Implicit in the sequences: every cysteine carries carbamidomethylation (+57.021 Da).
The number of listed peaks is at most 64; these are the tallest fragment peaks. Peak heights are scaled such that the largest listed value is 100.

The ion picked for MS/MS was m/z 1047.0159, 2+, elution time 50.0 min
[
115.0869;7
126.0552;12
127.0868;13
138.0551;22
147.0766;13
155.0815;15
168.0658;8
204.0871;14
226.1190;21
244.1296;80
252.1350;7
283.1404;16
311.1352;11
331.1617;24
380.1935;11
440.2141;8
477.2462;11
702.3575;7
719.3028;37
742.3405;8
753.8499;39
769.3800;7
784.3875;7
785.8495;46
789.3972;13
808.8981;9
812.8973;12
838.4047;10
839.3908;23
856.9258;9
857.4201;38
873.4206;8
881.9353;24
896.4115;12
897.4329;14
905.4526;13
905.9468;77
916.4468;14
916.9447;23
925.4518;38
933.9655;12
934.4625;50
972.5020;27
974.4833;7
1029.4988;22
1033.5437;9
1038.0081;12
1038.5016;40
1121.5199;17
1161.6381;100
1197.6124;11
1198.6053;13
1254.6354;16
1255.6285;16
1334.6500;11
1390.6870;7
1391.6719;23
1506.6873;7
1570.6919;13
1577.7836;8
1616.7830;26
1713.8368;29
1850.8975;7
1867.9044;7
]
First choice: PQGPPPQGGRPQGPPQ[Deamidated]GQSPQ
Probability correct: 0.99
Not ruled out: none in contention
PTMs: deamidation on Q16
Formula: C89H137N29O30
Monoisotopic mass: 2092.0086 Da
Matched intensity: 65%
Taxon: Homo sapiens
Assigned peaks: 244.13 y2 | 905.95 y18^2+ | 934.46 y19^2+ | 1038.50 precursor-NH3^2+ | 857.42 y17^2+ | 925.45 b19^2+ | 1713.84 y17 | 972.50 b10 | 1616.78 y16 | 331.16 y3 | 881.94 b18^2+ | 1391.67 y14 | 916.94 b19-NH3^2+ | 839.39 y8 | 226.12 b2 | 1121.52 y11 | 1255.63 b13 M+1 | 283.14 b3 | 1254.64 b13 | 155.08 int(GP) | 916.45 b19-H2O^2+ | 897.43 y18-NH3^2+ | 789.40 b16^2+ | 127.09 int(GP-CO) | 1198.61 b12 M+1 | 147.08 y1 | 1038.01 precursor-H2O^2+ | 896.41 y9 | 1334.65 y13 | 380.19 b4 | 477.25 b5 | 1197.61 b12 | 808.90 y16^2+ | 742.34 y7 | 1577.78 b16 | 873.42 b18-NH3^2+ | 252.14 int(GPP) | 1867.90 y19 | 702.36 b7

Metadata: The sample is from Homo sapiens. Conditions of this sample: material: stimulated saliva; extract: LysC and trypsin digest; method: nano-LC C18 reversed phase, Q Exactive HF, top12 DDA HCD. Ions fragmented via HCD.